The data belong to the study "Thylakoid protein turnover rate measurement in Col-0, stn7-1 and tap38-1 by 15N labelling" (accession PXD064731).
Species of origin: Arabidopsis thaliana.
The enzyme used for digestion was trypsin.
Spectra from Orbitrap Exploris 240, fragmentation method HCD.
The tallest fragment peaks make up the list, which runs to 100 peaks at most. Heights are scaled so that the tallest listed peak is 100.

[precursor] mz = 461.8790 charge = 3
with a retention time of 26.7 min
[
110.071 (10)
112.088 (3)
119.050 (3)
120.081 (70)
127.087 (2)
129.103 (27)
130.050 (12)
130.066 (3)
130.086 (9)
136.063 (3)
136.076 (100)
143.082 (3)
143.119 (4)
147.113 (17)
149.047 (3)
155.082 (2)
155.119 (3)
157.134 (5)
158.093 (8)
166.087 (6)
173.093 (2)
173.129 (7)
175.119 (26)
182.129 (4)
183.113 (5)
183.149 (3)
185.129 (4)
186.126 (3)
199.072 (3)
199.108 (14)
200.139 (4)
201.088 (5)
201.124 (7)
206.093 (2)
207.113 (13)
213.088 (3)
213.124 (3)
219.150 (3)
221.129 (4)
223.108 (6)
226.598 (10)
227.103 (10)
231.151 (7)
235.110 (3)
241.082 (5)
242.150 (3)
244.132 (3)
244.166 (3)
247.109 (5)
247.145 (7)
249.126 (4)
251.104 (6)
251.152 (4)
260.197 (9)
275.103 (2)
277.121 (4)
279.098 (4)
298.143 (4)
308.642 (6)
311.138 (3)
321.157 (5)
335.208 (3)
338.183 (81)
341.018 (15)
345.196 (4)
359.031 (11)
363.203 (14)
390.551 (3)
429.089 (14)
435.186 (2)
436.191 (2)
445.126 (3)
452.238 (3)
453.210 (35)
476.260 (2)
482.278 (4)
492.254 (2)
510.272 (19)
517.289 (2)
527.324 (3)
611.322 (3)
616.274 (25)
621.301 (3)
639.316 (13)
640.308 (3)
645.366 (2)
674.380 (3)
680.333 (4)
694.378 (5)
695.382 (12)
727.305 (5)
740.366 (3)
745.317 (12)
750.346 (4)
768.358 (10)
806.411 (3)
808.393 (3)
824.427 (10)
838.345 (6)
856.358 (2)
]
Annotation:
y1 +R 175.119
y2 +Y 338.183
y3 +D 453.210
y4 +Y 616.274
y4++ 308.642
y5 +E 745.317
b2 +KA 200.139
b3 +Y 363.203
b4 +F 510.272
b5 +E 639.316
b6 +E 768.358
y1-NH3 158.093
y2-NH3 321.157
y5-H2O 727.305
b2-H2O 182.129
b2-NH3 183.113
b3-H2O 345.196
b5-H2O 621.301
b6-H2O 750.346
a3 335.208
a4 482.278
a5 611.322
a6 740.366
AY-CO internal 207.113
AY internal 235.110
FE-CO internal 249.126
YD-CO internal 251.104
FE internal 277.121
YD internal 279.098
YF internal 311.138
Imm-R-NH3 112.088
Imm-F 120.081
Imm-Y 136.076
First choice: KAYFEEYDYR [firm, 99%]
PTMs: none; Chemical formula: C65H86N14O20; Error: +0.6 ppm; Explained intensity: 58%